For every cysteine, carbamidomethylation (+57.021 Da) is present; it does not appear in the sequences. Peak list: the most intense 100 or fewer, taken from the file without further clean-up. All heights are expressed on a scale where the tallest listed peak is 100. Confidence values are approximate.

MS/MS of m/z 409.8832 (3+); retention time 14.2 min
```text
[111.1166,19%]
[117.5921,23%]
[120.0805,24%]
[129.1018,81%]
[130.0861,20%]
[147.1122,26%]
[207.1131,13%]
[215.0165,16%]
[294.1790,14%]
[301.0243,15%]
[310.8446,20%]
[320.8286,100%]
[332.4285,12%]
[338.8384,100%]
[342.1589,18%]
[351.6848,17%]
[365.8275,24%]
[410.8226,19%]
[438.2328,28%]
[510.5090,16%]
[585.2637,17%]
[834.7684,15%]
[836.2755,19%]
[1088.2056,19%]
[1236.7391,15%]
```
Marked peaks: 120.0805 Imm-F | 129.1018 y1-18 | 130.0861 y1-17 | 147.1122 y1 | 294.1790 y2 | 438.2328 y4 | 585.2637 y5
Best hit: KVTVSQM(ox)GSFK
Estimated probability: 0.90
Calculated mass: 1226.6329 Da
Intensity explained: 30%
Bond coverage: 4 of 10
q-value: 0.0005
Organism: Nitrospira moscoviensis
Residues the ladder does not order: K1-Q6, G8-S9

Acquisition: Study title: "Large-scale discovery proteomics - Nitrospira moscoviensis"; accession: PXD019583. This sample is of Nitrospira moscoviensis origin. Conditions of this sample: run type: fraction series; strain: M-1; genome: NZ_CP011801.1; material: cells; medium: NOB mineral salts medium with nitrite; setting: membrane bioreactor, steady state; extract: soluble protein fraction, high pH reversed-phase fractionated; fraction: high pH fraction 6. Proteolysis was carried out with trypsin. Instrument: Q Exactive.